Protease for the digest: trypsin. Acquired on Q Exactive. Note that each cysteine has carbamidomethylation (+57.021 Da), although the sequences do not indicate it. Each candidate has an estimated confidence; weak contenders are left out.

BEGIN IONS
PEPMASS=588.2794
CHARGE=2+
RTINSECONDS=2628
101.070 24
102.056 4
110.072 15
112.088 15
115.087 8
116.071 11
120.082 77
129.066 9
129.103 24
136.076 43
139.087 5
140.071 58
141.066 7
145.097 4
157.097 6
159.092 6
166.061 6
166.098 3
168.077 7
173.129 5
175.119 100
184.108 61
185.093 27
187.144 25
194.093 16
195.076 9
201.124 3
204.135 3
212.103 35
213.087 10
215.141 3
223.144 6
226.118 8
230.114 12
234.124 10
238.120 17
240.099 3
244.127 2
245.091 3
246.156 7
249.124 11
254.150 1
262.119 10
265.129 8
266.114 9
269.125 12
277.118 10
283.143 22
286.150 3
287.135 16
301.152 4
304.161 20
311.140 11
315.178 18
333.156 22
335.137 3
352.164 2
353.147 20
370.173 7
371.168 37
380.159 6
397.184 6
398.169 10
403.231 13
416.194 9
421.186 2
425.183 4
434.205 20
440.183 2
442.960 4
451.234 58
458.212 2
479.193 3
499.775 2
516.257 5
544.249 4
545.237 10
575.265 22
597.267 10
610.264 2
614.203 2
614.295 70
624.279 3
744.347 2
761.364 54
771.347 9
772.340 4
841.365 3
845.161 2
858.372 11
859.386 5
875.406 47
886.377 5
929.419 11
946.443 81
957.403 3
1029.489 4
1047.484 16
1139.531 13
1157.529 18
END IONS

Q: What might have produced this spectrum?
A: QTANFYFER, 0.99

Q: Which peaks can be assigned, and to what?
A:
101.070 → a_1
102.056 → imm(E)
112.088 → imm(R-NH3)
120.082 → imm(F)
136.076 → imm(Y)
175.119 → y_1
212.103 → b_2-H2O
213.087 → b_2-NH3
230.114 → b_2
234.124 → internal NF-CO
249.124 → internal FE-CO
262.119 → internal NF
277.118 → internal FE
283.143 → b_3-H2O
286.150 → y_2-H2O
287.135 → y_2-NH3
301.152 → b_3
304.161 → y_2
311.140 → internal FY
333.156 → internal ANF
397.184 → b_4-H2O
398.169 → b_4-NH3
425.183 → internal NFY
434.205 → y_3-NH3
440.183 → internal YFE
451.234 → y_3
544.249 → b_5-H2O
545.237 → b_5-NH3
597.267 → y_4-NH3
614.295 → y_4
761.364 → y_5
858.372 → y_6-NH3
875.406 → y_6
929.419 → y_7-NH3
946.443 → y_7
1029.489 → y_8-H2O
1047.484 → y_8

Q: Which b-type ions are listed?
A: b2 and b3.

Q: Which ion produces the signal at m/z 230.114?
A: You are looking at b_2 at m/z 230.114, which corresponds to the first 2 residues (QT), charge 1+.

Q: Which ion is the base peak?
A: What appears at m/z 175.119 is y_1, namely the last residue (R), charge 1+.

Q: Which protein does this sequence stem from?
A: HAMP domain-containing protein (FUT82_09695, A0AAE6ITX7, Treponema phagedenis), residues 97 to 105; the same sequence is also encoded elsewhere (other genes: 1).